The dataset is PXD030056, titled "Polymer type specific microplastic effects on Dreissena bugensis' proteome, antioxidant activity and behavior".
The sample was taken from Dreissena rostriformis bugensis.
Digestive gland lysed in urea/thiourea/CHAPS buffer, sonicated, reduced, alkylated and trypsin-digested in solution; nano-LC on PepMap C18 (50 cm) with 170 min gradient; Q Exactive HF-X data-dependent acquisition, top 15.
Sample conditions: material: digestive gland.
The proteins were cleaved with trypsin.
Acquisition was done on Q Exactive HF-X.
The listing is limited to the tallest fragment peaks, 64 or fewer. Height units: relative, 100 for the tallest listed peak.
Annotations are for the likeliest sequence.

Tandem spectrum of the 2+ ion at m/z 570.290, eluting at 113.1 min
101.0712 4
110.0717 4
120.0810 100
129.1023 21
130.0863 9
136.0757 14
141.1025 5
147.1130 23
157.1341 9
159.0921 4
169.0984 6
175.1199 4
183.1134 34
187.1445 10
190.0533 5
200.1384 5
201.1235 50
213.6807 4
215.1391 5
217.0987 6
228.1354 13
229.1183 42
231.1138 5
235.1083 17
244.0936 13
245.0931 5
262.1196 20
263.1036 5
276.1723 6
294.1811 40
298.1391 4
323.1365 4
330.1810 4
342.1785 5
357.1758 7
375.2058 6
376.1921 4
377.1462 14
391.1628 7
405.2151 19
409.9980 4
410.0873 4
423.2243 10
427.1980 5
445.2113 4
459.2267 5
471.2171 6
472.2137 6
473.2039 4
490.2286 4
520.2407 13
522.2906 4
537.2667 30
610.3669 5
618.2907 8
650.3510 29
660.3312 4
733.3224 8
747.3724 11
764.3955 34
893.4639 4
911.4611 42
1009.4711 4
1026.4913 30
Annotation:
y1 +K	147.1130
y2 +F	294.1811
y3 +E	423.2243
y4 +N	537.2667
y5 +L	650.3510
y6 +N	764.3955
y7 +F	911.4611
y8 +D	1026.4913
b2 +LD	229.1183
b4 +FN	490.2286
y1-H2O	129.1023
y1-NH3	130.0863
y2-H2O	276.1723
y3-H2O	405.2151
y4-NH3	520.2407
y6-NH3	747.3724
y8-NH3	1009.4711
b4-NH3	473.2039
a2	201.1235
int NL-CO	200.1384
int NL	228.1354
int DF-CO	235.1083
int NE	244.0936
int FN	262.1196
int DF	263.1036
int NLN	342.1785
int LNE	357.1758
int FNL	375.2058
int DFN	377.1462
int NEF	391.1628
int NLNE	471.2171
imm(F)	120.0810
What it could be:
1. LDFNLNEFK, very high
Mods: none
Chemical formula: C53H78N12O16
Intensity explained: 76%
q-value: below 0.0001